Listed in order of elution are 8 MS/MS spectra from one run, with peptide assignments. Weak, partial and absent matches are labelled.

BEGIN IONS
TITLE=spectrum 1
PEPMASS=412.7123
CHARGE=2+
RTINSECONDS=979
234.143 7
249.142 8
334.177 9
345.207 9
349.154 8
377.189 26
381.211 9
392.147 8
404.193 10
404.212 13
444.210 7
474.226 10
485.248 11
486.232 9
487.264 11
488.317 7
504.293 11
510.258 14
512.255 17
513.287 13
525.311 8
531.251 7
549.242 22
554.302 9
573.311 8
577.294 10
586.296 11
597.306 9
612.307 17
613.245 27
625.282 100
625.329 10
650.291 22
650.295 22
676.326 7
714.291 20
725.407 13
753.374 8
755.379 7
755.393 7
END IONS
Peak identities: 234.143 is y2, 377.189 is y6²⁺, 381.211 is y3, 404.193 is precursor-NH3²⁺, 444.210 is b4, 510.258 is y4, 625.282 is y5, 753.374 is y6
Plausible peptides:
* AKDEFSK 0.99
Formula: C36H57N9O13
Intensity explained: 32%
Observed mass: 823.410 Da

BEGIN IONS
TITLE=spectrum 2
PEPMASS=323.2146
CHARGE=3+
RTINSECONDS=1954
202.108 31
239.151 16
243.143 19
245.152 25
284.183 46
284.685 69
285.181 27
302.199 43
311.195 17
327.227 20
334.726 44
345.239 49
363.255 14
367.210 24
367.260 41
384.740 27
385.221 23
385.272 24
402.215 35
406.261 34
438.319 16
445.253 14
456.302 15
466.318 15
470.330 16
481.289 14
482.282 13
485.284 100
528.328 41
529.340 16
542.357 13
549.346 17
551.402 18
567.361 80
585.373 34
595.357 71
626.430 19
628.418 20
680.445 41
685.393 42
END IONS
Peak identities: 363.255 is y6²⁺, 470.330 is y4, 567.361 is a5, 595.357 is b5, 626.430 is y5
Plausible peptides:
* IEVRPILK 0.90
Formula: C45H82N12O11
Intensity explained: 16%
Observed mass: 966.622 Da

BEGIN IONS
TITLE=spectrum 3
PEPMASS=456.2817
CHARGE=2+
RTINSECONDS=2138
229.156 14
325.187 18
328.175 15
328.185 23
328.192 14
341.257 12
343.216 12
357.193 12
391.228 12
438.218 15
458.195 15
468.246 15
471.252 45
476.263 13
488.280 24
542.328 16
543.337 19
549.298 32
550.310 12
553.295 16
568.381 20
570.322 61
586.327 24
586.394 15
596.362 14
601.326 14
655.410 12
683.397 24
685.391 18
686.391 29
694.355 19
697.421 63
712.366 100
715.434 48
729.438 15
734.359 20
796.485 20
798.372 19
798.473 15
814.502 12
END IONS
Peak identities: 391.228 is y7-NH3²⁺, 568.381 is b5, 685.391 is y6, 697.421 is b6, 796.485 is b7, 798.473 is y7
Plausible peptides:
* ILNKVEVP 0.99
Formula: C42H74N10O12
Intensity explained: 16%
Observed mass: 910.549 Da

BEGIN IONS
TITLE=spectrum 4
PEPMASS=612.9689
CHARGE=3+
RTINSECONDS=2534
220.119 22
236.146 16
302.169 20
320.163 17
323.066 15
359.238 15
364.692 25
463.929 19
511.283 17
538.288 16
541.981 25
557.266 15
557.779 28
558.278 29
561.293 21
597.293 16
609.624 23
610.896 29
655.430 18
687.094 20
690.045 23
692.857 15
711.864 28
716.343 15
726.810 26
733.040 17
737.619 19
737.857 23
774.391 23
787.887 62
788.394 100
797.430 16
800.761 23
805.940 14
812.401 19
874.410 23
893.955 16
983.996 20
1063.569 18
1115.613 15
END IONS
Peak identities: 557.779 is y10²⁺, 558.278 is y10²⁺ isotope, 737.857 is b13²⁺, 787.887 is y14²⁺, 788.394 is y14²⁺ isotope
Plausible peptides:
* YVTDIMPVAHAEFSEK 0.60
Observed mass: 1835.885 Da

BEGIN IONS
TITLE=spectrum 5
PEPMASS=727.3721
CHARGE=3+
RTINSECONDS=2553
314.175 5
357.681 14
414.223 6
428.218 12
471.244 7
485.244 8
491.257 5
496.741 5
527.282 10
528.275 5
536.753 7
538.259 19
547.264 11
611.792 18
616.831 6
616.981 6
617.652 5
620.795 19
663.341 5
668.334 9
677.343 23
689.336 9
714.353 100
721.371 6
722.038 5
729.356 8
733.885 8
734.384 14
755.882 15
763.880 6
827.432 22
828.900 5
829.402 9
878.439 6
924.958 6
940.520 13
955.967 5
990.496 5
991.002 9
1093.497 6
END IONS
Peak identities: 357.681 is y7²⁺, 414.223 is y8²⁺, 485.244 is y5-NH3, 496.741 is b9²⁺, 538.259 is b10-H2O²⁺, 547.264 is b10²⁺, 611.792 is b11-H2O²⁺, 620.795 is b11²⁺, 668.334 is b12-H2O²⁺, 677.343 is b12²⁺, 714.353 is y7, 721.371 is precursor-H2O³⁺, 733.885 is b13²⁺, 827.432 is y8, 940.520 is y9, 990.496 is y18²⁺, 991.002 is y18²⁺ isotope, 1093.497 is b10
Plausible peptides:
* VTADKEGYQTFIIPDNVGGR 0.90
Formula: C96H150N26O32
Intensity explained: 65%
Observed mass: 2179.094 Da

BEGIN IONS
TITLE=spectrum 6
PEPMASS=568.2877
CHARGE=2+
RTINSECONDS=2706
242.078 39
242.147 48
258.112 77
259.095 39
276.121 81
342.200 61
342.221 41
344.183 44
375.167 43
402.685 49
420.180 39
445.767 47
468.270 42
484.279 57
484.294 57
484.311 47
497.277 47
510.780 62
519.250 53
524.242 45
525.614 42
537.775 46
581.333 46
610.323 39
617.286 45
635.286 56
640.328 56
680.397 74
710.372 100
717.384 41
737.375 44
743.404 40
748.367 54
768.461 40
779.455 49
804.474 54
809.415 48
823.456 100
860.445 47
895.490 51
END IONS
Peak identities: 258.112 is y2-H2O, 259.095 is y2-NH3, 276.121 is y2, 420.180 is b4, 484.279 is y4-H2O, 519.250 is b5, 860.445 is b8
Plausible peptides:
* ANYAVDLIQE 0.90
Formula: C50H78N12O18
Intensity explained: 19%
Observed mass: 1134.561 Da

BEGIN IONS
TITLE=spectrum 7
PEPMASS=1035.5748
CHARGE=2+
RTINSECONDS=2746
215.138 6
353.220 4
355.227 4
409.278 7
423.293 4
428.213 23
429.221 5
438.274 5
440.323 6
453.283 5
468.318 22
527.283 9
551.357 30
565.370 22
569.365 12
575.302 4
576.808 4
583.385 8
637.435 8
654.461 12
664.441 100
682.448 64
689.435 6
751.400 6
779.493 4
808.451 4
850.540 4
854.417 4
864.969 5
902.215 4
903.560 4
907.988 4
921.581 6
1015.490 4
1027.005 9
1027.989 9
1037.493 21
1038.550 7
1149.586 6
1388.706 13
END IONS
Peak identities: 215.138 is int(LT), 353.220 is int(IPAA), 440.323 is a5, 468.318 is b5, 551.357 is b6-H2O, 569.365 is b6, 575.302 is y12²⁺, 664.441 is b7-H2O, 682.448 is b7, 751.400 is y16²⁺, 779.493 is b8, 850.540 is b9, 903.560 is b10-H2O, 907.988 is y19²⁺, 921.581 is b10, 1149.586 is y12, 1388.706 is y15
Plausible peptides:
* VGVVLTIPAAGSEGSGNTVITK 0.90
Formula: C90H156N24O31
Intensity explained: 61%
Observed mass: 2069.135 Da

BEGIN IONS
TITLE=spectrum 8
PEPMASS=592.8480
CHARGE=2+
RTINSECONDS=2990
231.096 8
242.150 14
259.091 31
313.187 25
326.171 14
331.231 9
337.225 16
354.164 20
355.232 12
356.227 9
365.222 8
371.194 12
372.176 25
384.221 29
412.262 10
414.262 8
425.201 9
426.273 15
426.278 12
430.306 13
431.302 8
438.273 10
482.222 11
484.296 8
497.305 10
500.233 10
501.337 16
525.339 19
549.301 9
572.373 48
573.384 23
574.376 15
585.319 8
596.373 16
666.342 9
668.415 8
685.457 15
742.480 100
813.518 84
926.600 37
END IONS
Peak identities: 231.096 is a2, 242.150 is int(LAG), 259.091 is b2, 313.187 is int(AGLA), 331.231 is y3, 354.164 is b3-H2O, 355.232 is int(LAGL), 371.194 is int(ELAG), 372.176 is b3, 425.201 is b4-H2O, 430.306 is y4, 482.222 is b5-H2O, 500.233 is b5, 501.337 is y5, 572.373 is y6, 666.342 is b7-H2O, 685.457 is y7, 742.480 is y8, 813.518 is y9, 926.600 is y10
Plausible peptides:
* EELAGLAAVLAK 0.99
Formula: C53H93N13O17
Intensity explained: 67%
Observed mass: 1183.681 Da

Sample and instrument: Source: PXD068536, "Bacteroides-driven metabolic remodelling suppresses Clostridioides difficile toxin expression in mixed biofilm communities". The specimen is from Phocaeicola dorei CL02T00C15. The study asks how Bacteroides species change Clostridioides difficile toxin expression in mixed biofilms. Proteomics compares Phocaeicola (Bacteroides) dorei biofilms grown alone with biofilms co-cultured with C. difficile, three biological replicates each. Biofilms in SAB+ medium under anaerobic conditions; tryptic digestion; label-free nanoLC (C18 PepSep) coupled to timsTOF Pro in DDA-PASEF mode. Conditions of this sample: strain: CL02T00C15; medium: SAB+ broth. Proteins were digested with trypsin. Acquisition was done on timsTOF Pro.